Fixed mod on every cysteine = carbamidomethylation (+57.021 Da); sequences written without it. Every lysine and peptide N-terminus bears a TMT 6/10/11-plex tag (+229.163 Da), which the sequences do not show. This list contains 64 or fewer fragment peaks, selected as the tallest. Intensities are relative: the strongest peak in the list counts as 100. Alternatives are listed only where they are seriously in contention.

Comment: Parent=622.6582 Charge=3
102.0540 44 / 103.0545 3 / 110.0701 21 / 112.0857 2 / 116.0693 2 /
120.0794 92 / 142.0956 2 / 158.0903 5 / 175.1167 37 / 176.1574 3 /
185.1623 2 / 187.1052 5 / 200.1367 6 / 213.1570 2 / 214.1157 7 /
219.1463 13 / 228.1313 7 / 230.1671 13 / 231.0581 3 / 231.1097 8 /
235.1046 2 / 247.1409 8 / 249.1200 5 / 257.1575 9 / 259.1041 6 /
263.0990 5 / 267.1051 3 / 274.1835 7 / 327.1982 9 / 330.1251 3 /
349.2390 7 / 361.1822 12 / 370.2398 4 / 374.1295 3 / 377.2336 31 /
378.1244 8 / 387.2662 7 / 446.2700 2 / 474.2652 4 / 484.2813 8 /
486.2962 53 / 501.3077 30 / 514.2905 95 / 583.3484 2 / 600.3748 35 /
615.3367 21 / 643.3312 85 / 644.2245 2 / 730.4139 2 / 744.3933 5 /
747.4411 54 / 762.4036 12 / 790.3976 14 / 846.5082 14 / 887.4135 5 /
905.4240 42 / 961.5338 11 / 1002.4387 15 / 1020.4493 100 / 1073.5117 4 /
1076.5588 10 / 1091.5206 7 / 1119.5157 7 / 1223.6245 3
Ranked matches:
1) FHEFDDVFVNLVR	0.99
Modifications: only the fixed ones | Theoretical neutral mass: 1864.9675 Da | Share of listed intensity explained: 95% | Bond coverage: 12 of 12 | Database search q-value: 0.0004 | Organism: Nematostella vectensis | Measured neutral mass: 1864.953 Da
Peaks accounted for:
y1: 175.1167
y2: 274.1835
y3: 387.2662
y4: 501.3077
y5: 600.3748
y6: 747.4411
y7: 846.5082
y8: 961.5338
y9: 1076.5588
y10: 1223.6245
b1: 377.2336
b2: 514.2905
b3: 643.3312
b4: 790.3976
b5: 905.4240
b6: 1020.4493
b7: 1119.5157
y1-NH3: 158.0903
y2-NH3: 257.1575
y3-NH3: 370.2398
y4-NH3: 484.2813
y5-NH3: 583.3484
y6-NH3: 730.4139
b5-H2O: 887.4135
b6-H2O: 1002.4387
a1: 349.2390
a2: 486.2962
a3: 615.3367
a4: 762.4036
a7: 1091.5206
int(LV-CO): 185.1623
int(NL-CO): 200.1367
int(LV): 213.1570
int(VN): 214.1157
int(VF-CO): 219.1463
int(NL): 228.1313
int(DD): 231.0581
int(FD-CO): 235.1046
int(VF): 247.1409
int(FD): 263.0990
int(HE): 267.1051
int(VNL): 327.1982
int(DDV): 330.1251
int(FVN): 361.1822
int(FDD): 378.1244
int(FVNL): 474.2652
imm. E: 102.0540
imm. H: 110.0701
imm. R-NH3: 112.0857
imm. F: 120.0794
tag ion: 230.1671

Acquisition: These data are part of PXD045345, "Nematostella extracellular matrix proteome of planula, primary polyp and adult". The sample was prepared from Nematostella vectensis. The study defines the extracellular matrix proteome (matrisome) of the sea anemone Nematostella vectensis and how it changes across life stages. Decellularized mesoglea from planula larvae (3 dpf), primary polyps (10 dpf) and adults was analysed in biological triplicates by TMT9plex quantitative proteomics with high pH fractionation. Experimental condition: material: decellularized mesoglea (extracellular matrix). The protease used was trypsin. What were the spectra measured on? Q Exactive.